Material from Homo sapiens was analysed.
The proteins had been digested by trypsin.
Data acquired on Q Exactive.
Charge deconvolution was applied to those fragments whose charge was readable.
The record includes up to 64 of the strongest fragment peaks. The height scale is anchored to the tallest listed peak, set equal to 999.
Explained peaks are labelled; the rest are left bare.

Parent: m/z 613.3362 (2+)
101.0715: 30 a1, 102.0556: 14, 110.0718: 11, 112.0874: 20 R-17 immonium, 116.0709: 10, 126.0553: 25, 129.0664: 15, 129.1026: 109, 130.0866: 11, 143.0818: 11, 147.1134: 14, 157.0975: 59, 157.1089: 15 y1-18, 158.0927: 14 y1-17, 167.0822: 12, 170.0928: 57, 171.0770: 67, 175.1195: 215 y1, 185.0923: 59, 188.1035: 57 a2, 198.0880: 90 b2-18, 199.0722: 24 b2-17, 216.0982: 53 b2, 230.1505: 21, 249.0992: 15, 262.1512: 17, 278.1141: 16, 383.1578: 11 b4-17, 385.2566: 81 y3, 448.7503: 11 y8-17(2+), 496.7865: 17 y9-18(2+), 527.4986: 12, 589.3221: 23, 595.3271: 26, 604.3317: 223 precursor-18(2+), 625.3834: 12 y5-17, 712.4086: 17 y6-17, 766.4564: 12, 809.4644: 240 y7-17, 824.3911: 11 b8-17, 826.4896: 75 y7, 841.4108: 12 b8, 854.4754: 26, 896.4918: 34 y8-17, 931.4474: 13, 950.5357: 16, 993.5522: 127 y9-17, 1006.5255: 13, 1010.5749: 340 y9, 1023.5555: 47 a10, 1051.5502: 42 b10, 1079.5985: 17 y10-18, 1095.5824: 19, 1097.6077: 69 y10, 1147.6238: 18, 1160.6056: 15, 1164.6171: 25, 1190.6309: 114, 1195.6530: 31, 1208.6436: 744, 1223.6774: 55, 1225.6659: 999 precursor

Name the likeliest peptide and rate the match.
QSPSPSTRPIR
P(correct): 99%

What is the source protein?
Serine/arginine repetitive matrix protein 1 (SRRM1, Q8IYB3), residues 712 to 722.

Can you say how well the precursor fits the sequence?
The mass error is +0.3 ppm, as the calculated m/z is 613.3360.

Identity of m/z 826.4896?
m/z 826.4896 is identified as y7, representing the last 7 residues (PSTRPIR), charge 1+.